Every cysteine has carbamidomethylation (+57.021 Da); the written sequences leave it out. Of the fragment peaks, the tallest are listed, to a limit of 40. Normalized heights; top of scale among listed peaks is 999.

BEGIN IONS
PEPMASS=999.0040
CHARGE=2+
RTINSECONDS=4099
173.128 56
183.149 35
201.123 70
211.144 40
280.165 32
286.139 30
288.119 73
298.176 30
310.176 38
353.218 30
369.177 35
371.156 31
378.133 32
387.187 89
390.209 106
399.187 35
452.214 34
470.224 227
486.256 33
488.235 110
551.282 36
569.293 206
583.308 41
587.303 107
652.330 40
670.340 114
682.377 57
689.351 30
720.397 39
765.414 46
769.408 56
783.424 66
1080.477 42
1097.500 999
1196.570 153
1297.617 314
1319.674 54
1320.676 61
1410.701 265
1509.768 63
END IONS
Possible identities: no peptide assigned
Observed mass: 1995.993 Da

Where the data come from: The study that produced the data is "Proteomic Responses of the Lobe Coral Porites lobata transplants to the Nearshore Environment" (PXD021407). The sample was sourced from Porites lobata. Proteolysis was carried out with trypsin. Acquired on Q Exactive with HCD.